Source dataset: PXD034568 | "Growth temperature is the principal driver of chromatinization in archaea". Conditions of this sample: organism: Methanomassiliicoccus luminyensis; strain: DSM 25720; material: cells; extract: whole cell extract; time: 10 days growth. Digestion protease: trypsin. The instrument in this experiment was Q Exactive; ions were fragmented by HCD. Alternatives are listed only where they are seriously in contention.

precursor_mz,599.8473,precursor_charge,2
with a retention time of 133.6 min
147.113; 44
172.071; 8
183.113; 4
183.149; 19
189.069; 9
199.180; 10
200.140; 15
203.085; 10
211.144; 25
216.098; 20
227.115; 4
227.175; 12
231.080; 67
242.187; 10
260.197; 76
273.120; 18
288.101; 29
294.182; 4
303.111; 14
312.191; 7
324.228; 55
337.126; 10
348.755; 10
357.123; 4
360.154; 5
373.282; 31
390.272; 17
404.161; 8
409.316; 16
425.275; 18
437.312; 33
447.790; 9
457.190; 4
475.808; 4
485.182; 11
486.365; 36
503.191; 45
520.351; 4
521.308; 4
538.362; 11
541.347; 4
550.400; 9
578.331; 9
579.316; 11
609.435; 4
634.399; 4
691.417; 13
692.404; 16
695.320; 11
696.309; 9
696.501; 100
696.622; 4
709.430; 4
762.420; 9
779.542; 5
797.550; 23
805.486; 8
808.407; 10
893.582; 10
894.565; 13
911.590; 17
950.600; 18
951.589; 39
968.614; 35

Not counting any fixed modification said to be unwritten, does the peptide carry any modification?
Yes. Mods: acetylation on the N-terminus.

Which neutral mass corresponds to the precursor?
Neutral mass = 2 × (m/z − 1.00728) = 1197.680 Da.

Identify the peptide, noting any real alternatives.
(ac)-GMGNTPILILK (confidence 0.99)

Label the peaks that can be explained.
147.113 is y_1; 172.071 is GN internal; 183.149 is PI-CO internal; 189.069 is MG internal; 199.180 is IL-CO internal; 203.085 is a_2; 211.144 is PI internal; 216.098 is NT internal; 227.175 is IL internal; 231.080 is b_2; 242.187 is y_2-H2O; 260.197 is y_2; 273.120 is GNT internal; 288.101 is b_3; 294.182 is TPI-H2O internal; 303.111 is MGN internal; 312.191 is TPI internal; 324.228 is PIL internal; 348.755 is y_6++; 373.282 is y_3; 390.272 is y_7-H2O++; 404.161 is MGNT internal; 425.275 is TPIL internal; 437.312 is PILI internal; 447.790 is y_8-NH3++; 475.808 is y_9-H2O++; 485.182 is b_5-H2O; 486.365 is y_4; 503.191 is b_5; 550.400 is PILIL internal; 695.320 is b_7-H2O; 696.309 is b_7-NH3; 696.501 is y_6; 779.542 is y_7-H2O; 797.550 is y_7; 808.407 is b_8-H2O; 893.582 is y_8-H2O; 894.565 is y_8-NH3; 911.590 is y_8; 950.600 is y_9-H2O; 951.589 is y_9-NH3; 968.614 is y_9

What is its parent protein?
Thermosome subunit (MMINT_18090, R9TCA0, Methanomassiliicoccus intestinalis), residues 2 to 12 (not unique: other genes encoding it, 1).